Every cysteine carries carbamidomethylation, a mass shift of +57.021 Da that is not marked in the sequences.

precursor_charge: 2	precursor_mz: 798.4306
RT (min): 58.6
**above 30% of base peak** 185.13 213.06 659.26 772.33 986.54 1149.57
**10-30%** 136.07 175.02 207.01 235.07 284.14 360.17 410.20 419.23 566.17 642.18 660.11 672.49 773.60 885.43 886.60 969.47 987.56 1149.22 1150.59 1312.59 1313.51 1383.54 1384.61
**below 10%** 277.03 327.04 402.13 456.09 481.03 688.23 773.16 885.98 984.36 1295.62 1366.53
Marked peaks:
y1+ +R 175.02
y3+ +GQ 360.17
y6+ +NAN 659.26
y7+ +I 772.33
y8+ +L 885.43
y9+ +T 986.54
y10+ +Y 1149.57
y11+ +Y 1312.59
y12+ +A 1383.54
b2+ +LV 213.06
b3+ +A 284.14
y4-H2O+ 456.09
y6-NH3+ 642.18
y9-NH3+ 969.47
y11-NH3+ 1295.62
y12-NH3+ 1366.53
a2+ 185.13
a4+ 419.23
Imm-Y 136.07
y6+ iso1 660.11
y7+ iso1 773.16
y9+ iso1 987.56
y10+ iso1 1150.59
y11+ iso1 1313.51
Candidate sequences: {"LVAYYTLINANGQR": 0.99}
Modified residues: none; Molecular formula: C72H114N20O21; Explained intensity: 77%; Backbone bonds with an ion: 9 of 13; Residues whose order the peaks leave open: L1-V2, N9-N11, G12-Q13

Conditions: Enzyme used for proteolysis: trypsin. Which fragmentation method? HCD. Fragment tolerance: 0.5 m/z.